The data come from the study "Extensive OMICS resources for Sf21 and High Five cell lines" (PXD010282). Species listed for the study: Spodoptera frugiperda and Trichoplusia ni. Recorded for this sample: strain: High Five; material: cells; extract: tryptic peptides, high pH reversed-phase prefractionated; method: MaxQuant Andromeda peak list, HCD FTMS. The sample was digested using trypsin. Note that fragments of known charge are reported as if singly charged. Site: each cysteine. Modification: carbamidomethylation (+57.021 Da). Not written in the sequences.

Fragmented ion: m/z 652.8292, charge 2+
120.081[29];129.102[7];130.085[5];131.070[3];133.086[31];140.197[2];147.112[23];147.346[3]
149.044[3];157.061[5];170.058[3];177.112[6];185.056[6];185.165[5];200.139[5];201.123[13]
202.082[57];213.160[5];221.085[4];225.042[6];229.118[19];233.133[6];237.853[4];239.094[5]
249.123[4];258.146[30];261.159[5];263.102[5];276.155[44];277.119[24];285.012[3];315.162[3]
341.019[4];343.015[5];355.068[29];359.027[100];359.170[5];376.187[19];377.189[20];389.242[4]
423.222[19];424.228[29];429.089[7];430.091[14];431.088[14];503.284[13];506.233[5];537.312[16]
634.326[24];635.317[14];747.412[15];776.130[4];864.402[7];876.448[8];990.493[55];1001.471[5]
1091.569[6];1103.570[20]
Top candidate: SNINELMNIEK
Probability: 99%
Alternatives: none in contention
Elemental formula: C54H93N15O20S; Mass error: -0.3 ppm; Explained intensity: 38%; Bond coverage: 9 of 10; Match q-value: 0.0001; Neutral mass: 1303.644 Da
Peak identities: 129.102 -> y1-H2O; 130.085 -> y1-NH3; 147.112 -> y1; 185.056 -> b2-NH3; 202.082 -> b2; 258.146 -> y2-H2O; 276.155 -> y2; 315.162 -> b3; 389.242 -> y3; 503.284 -> y4; 634.326 -> y5; 747.412 -> y6; 876.448 -> y7; 990.493 -> y8; 1103.570 -> y9